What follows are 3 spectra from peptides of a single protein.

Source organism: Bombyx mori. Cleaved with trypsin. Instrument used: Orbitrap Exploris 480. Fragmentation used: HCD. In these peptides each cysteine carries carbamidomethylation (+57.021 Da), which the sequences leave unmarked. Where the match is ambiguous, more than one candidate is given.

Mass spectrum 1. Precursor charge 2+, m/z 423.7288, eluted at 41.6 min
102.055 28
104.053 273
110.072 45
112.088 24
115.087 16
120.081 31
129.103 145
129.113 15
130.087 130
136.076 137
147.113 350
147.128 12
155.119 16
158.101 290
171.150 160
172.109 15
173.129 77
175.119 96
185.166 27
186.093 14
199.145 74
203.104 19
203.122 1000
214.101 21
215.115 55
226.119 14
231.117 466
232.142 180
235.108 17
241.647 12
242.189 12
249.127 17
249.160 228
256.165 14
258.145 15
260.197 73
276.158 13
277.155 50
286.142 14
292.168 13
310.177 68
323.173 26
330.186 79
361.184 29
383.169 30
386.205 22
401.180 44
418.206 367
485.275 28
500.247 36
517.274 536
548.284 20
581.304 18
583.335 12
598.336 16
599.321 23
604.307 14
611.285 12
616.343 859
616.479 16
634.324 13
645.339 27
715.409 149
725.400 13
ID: MVVVGEGR, very strong
Peak labels: 102.055 (immonium E) | 104.053 (immonium M) | 112.088 (immonium R-NH3) | 129.113 (immonium R) | 171.150 (internal VV-CO) | 175.119 (y1) | 199.145 (internal VV) | 203.122 (a2) | 215.115 (y2-NH3) | 231.117 (b2) | 232.142 (y2) | 256.165 (internal VVG) | 286.142 (internal VGE) | 330.186 (b3) | 361.184 (y3) | 401.180 (y4-NH3) | 418.206 (y4) | 500.247 (y5-NH3) | 517.274 (y5) | 598.336 (y6-H2O) | 599.321 (y6-NH3) | 616.343 (y6) | 715.409 (y7)

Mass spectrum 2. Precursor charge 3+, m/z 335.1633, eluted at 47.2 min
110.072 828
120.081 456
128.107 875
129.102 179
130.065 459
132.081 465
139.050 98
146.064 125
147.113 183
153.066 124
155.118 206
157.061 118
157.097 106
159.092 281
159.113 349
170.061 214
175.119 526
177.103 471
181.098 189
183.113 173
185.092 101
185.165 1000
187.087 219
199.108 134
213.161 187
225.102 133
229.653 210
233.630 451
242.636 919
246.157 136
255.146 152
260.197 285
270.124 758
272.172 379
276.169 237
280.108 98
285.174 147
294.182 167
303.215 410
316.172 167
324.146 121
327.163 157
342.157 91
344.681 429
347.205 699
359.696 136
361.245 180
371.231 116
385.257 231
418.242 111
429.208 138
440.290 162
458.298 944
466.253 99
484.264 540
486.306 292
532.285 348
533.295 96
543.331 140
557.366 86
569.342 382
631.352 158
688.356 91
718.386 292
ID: EWGFHTAR, very strong
Peak labels: 110.072 (immonium H) | 120.081 (immonium F) | 159.092 (immonium W) | 175.119 (y1) | 233.630 (y4-H2O²⁺) | 242.636 (y4²⁺) | 246.157 (y2) | 316.172 (y5²⁺) | 342.157 (internal GFH) | 344.681 (y6²⁺) | 347.205 (y3) | 429.208 (y7-NH3²⁺) | 466.253 (y4-H2O) | 484.264 (y4) | 688.356 (y6)

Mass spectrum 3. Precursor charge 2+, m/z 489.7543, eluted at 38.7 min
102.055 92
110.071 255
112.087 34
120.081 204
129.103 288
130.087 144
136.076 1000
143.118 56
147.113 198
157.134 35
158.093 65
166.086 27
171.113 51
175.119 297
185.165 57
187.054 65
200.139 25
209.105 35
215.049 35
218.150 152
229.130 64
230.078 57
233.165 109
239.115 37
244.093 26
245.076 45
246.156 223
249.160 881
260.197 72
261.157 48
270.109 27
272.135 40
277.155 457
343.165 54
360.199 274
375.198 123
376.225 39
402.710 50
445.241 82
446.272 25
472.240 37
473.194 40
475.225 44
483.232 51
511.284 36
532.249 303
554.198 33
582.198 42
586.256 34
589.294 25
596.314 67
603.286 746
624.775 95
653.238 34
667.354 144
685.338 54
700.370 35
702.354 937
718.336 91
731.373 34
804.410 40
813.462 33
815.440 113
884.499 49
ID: YLVAGDANR, very strong
Peak labels: 112.087 (immonium R-NH3) | 136.076 (immonium Y) | 143.118 (internal VA-CO) | 158.093 (y1-NH3) | 171.113 (internal VA) | 175.119 (y1) | 244.093 (internal AGD) | 249.160 (a2) | 272.135 (y2-NH3) | 277.155 (b2) | 343.165 (y7-NH3²⁺) | 360.199 (y3) | 376.225 (b3) | 475.225 (y4) | 532.249 (y5) | 586.256 (y6-NH3) | 603.286 (y6) | 702.354 (y7) | 815.440 (y8)

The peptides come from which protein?
Actin-interacting protein 1 (A0A8R2AI39).

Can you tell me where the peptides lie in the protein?
MVVVGEGR (117-124), YLVAGDANR (500-508), EWGFHTAR (525-532).

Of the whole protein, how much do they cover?
4% of the protein: 25 of 605 residues.